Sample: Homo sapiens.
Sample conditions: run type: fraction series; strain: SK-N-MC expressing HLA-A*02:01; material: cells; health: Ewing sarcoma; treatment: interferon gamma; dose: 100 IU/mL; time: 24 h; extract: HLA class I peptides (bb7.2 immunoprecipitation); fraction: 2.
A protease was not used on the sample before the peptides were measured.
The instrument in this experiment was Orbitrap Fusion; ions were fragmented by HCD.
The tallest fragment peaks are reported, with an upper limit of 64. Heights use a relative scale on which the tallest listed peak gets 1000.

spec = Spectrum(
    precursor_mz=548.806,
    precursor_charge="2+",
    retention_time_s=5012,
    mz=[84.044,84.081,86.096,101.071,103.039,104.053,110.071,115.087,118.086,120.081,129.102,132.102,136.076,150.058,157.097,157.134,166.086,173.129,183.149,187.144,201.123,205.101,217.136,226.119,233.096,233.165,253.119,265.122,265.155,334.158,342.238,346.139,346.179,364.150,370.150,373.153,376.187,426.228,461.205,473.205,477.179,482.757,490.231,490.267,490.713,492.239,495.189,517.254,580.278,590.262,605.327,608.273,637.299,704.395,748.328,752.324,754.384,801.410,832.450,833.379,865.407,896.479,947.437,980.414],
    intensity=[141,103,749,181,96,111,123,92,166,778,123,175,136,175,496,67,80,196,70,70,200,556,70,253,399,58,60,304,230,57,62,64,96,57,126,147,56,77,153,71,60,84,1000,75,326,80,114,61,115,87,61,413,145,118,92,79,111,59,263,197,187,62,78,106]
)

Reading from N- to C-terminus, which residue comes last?
Valine, V.

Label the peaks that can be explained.
118.086 (y1 +V); 265.155 (y2 +F); 896.479 (y7); 201.123 (b2 +SL); 605.327 (b5 +KEF); 704.395 (b6 +V); 832.450 (b7 +Q); 490.267 (b8²⁺ +F); 376.187 (y3-NH3); 173.129 (a2); 84.044 (immonium E-H2O); 84.081 (immonium K-NH3); 86.096 (immonium L/I); 101.071 (immonium Q); 120.081 (immonium F)

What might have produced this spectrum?
1. SLKEFVQFV - 98%
Likely interfering peptide: TMIDFPQM(+15.99)V/2 at m/z 549.25, with 233.096 (b2); 265.122 (y2); 346.179 (b3); 461.205 (b4); 490.231 (y4); 608.273 (b5); 637.299 (y5); 752.324 (y6); 833.379 (b7); 865.407 (y7); 980.414 (b8)